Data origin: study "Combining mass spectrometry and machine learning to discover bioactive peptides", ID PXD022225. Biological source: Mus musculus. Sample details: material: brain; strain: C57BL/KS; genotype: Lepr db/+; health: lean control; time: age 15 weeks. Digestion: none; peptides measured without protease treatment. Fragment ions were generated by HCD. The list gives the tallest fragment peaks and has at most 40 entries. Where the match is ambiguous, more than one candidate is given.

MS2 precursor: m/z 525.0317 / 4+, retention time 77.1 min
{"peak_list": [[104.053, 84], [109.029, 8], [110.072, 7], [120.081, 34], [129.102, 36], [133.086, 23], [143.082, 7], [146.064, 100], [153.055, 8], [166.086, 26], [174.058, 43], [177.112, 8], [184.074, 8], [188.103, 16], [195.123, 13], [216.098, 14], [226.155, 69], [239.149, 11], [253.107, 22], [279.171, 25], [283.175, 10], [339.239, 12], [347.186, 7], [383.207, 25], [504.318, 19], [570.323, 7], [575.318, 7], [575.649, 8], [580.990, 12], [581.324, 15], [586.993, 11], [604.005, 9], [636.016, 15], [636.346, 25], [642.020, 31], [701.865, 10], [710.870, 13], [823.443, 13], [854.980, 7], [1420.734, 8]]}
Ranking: {"[Acetyl]-MNTSFTRKSHTFLPKLF": "90%"}
Precursor error: +4.8 ppm
Intensity explained: 61%
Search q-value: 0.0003
Species: Mus musculus
Observed mass: 2096.098 Da
Peak identities: [(146.064, "a1"), (104.053, "imm(M)"), (226.155, "int(PK)"), (174.058, "b1"), (120.081, "imm(F)"), (642.020, "y16+++"), (166.086, "y1"), (279.171, "y2"), (504.318, "y4"), (188.103, "int(NT-CO)"), (216.098, "int(NT)"), (339.239, "int(LPK)"), (604.005, "y15+++"), (570.323, "y14+++"), (110.072, "imm(H)"), (854.980, "y14++")]